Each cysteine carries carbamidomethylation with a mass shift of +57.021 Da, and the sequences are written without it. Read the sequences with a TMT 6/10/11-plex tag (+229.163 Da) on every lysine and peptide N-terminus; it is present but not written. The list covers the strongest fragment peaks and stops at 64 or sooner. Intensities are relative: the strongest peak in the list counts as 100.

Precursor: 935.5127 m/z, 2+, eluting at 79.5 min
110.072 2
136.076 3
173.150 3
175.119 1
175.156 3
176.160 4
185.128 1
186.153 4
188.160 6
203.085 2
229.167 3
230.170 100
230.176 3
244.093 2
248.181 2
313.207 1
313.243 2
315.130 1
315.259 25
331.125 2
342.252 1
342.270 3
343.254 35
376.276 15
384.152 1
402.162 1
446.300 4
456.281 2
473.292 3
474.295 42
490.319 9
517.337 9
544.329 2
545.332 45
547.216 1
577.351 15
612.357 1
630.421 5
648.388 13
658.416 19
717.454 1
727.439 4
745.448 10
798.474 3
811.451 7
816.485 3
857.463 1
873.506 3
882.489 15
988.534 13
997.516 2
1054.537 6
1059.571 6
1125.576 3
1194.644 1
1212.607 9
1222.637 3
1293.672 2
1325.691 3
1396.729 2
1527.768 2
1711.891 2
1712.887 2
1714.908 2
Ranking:
#1 IMAISAGDAYASNK, probability 0.99
Mods: only the fixed ones
Molecular formula: C76[13C]8H138N18[15N]2O25S
Calculated mass: 1869.0072 Da
Mass error: +2.0 ppm
Share of listed intensity explained: 90%
Bond coverage: 13 of 13
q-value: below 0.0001
Measured neutral mass: 1869.011 Da
Peak annotations: 136.076 = imm(Y) | 185.128 = AI internal | 203.085 = MA internal | 230.170 = intact tag | 244.093 = AGD internal | 315.130 = AGDA internal | 315.259 = a1 | 331.125 = SAGD internal | 343.254 = b1 | 376.276 = y1 | 446.300 = a2 | 456.281 = b2-18 | 473.292 = y2-17 | 474.295 = b2 | 490.319 = y2 | 517.337 = a3 | 545.332 = b3 | 577.351 = y3 | 630.421 = a4 | 648.388 = y4 | 658.416 = b4 | 717.454 = a5 | 727.439 = b5-18 | 745.448 = b5 | 798.474 = b6-18 | 811.451 = y5 | 816.485 = b6 | 873.506 = b7 | 882.489 = y6 | 988.534 = b8 | 997.516 = y7 | 1054.537 = y8 | 1059.571 = b9 | 1125.576 = y9 | 1194.644 = a10 | 1212.607 = y10 | 1222.637 = b10 | 1293.672 = b11 | 1325.691 = y11 | 1396.729 = y12 | 1527.768 = y13

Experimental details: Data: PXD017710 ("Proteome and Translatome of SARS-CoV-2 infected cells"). The sample material stems from Homo sapiens. Sample conditions: run type: fraction series; material: cells; fraction: 6. Proteolytic enzyme: trypsin. Instrument: Q Exactive HF, HCD.